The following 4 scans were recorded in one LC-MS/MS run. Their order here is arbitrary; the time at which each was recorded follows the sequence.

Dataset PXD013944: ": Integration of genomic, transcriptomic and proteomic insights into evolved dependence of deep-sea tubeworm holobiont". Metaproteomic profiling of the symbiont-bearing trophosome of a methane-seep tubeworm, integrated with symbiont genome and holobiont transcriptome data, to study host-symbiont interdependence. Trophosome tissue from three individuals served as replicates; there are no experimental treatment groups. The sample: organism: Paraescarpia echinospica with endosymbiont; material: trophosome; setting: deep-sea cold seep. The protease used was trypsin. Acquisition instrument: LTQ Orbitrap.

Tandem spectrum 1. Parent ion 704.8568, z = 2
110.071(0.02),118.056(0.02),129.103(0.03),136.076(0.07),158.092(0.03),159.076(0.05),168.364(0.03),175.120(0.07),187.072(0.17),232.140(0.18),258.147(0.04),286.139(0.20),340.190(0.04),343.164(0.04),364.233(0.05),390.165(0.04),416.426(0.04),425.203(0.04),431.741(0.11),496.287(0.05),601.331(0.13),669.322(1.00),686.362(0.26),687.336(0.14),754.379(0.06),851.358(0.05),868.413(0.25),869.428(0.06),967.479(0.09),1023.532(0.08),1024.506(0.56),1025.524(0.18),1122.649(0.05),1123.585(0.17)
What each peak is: 136.076: imm Y; 158.092: y1-NH3+; 159.076: a2+; 175.120: y1+; 187.072: b2+; 258.147: a3+; 286.139: b3+; 754.379: y6+; 868.413: y7+; 967.479: y8+; 1024.506: y9+; 1123.585: y10+
Possible peptides:
1. GEVVGVNSQ[Deamidated]IYSR 85%
Retention time: 40.5 min

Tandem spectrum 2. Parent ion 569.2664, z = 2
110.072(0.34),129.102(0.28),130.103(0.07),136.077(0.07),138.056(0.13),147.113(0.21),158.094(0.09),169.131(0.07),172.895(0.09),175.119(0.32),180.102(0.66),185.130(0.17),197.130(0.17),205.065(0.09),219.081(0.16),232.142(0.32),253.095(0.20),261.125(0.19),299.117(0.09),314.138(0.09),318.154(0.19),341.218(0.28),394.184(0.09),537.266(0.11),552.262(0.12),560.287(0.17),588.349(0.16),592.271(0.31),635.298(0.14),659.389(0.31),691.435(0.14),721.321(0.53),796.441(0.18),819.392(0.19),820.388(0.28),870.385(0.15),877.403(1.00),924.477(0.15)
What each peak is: 158.094: y1-NH3+; 175.119: y1+; 197.130: b2-CH4SO+; 232.142: y2+; 261.125: b2+; 318.154: b3+; 537.266: precursor-CH4SO++; 592.271: y6+; 721.321: y7+; 820.388: y8+; 877.403: y9+
Possible peptides:
1. LM[Oxidation]GVESTGN[Deamidated]GR 95%
Retention time: 18.7 min

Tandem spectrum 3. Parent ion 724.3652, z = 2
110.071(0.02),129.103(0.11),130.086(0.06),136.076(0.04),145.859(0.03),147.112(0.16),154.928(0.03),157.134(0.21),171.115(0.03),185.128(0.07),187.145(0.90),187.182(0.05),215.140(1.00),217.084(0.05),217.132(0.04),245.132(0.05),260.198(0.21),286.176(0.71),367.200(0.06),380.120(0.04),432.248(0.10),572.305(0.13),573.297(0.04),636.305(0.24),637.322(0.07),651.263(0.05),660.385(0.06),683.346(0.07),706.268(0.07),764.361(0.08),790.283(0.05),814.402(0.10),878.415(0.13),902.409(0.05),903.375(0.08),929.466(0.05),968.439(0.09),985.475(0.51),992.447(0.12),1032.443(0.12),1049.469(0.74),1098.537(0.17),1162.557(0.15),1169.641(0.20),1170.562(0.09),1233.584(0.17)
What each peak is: 129.103: y1-H2O+; 130.086: y1-NH3+; 147.112: y1+; 157.134: internal LA-CO; 185.128: internal LA; 187.145: a2+; 215.140: b2+; 260.198: y2+; 286.176: b3+; 432.248: y4+; 572.305: y6-CH4SO+; 636.305: y6+; 764.361: y7+; 814.402: y8-CH4SO+; 878.415: y8+; 985.475: y10-CH4SO+; 992.447: y9+; 1032.443: y10-NH3+; 1049.469: y10+; 1162.557: y11+; 1233.584: y12+
Possible peptides:
1. TLAIGNNQGM[Oxidation]GDIK 99%
Retention time: 28.2 min

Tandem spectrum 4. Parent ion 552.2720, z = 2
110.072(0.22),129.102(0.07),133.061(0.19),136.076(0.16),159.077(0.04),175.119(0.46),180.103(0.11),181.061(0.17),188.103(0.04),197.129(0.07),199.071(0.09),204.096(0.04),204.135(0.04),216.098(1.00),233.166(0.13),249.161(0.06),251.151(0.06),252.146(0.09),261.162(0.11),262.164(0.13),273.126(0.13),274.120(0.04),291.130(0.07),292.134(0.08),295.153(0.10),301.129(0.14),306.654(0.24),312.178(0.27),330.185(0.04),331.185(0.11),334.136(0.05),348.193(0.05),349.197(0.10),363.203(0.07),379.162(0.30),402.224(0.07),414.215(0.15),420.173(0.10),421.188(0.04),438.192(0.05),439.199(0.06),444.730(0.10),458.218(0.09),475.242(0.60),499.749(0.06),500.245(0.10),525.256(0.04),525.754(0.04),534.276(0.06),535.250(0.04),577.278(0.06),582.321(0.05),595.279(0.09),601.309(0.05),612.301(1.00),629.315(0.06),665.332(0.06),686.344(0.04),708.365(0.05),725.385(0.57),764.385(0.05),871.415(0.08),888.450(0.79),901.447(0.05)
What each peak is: 110.072: imm H; 136.076: imm Y; 175.119: y1+; 188.103: a2+; 199.071: b2-NH3+; 216.098: b2+; 251.151: internal LH; 295.153: y2-NH3+; 301.129: internal HY; 306.654: y4++; 312.178: y2+; 379.162: b3+; 414.215: internal YLH; 438.192: internal HYH; 444.730: y6++; 458.218: y3-NH3+; 475.242: y3+; 500.245: y7-NH3++; 577.278: internal YLHY; 595.279: y4-NH3+; 612.301: y4+; 708.365: y5-NH3+; 725.385: y5+; 871.415: y6-NH3+; 888.450: y6+
Possible peptides:
1. SQYLHYHR 99%
Retention time: 25.4 min